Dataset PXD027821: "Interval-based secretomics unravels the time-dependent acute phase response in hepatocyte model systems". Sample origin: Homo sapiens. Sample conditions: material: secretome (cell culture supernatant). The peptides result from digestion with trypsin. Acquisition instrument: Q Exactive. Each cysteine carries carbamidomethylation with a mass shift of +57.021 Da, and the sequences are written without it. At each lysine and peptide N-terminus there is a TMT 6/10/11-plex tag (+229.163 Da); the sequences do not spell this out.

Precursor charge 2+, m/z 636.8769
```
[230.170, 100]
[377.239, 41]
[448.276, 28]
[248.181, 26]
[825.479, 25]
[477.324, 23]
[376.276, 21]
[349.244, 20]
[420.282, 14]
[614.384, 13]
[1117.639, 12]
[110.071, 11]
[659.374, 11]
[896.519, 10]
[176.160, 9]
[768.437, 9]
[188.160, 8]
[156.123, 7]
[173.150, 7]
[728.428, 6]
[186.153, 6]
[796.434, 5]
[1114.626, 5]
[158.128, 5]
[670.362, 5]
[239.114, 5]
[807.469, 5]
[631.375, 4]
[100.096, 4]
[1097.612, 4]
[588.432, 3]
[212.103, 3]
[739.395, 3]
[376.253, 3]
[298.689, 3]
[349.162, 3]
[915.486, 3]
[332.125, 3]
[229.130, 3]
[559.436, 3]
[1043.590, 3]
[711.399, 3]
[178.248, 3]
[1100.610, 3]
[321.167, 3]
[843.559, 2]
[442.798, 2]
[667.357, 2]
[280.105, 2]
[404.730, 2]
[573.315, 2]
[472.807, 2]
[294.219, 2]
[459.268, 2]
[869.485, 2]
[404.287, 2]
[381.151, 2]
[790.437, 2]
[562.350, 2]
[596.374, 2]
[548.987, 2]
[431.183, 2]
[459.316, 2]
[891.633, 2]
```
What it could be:
- FAPNHTK - 99%
Modified residues: only the fixed ones; Formula: C53[13C]8H95N13[15N]2O14; Calculated mass: 1271.7392 Da; Share of listed intensity explained: 69%; Precursor neutral mass: 1271.739 Da
Interpreted peaks: {"110.07": "H immonium", "212.10": "internal PN", "230.17": "tag ion", "239.11": "internal HT", "349.16": "internal PNH", "349.24": "a1", "376.28": "y1", "377.24": "b1", "404.73": "y5-NH3^2", "420.28": "a2", "448.28": "b2", "459.32": "y2-H2O", "477.32": "y2", "596.37": "y3-H2O", "614.38": "y3", "631.38": "a4", "659.37": "b4", "711.40": "y4-NH3", "728.43": "y4", "768.44": "a5", "796.43": "b5", "807.47": "y5-H2O", "825.48": "y5", "896.52": "y6"}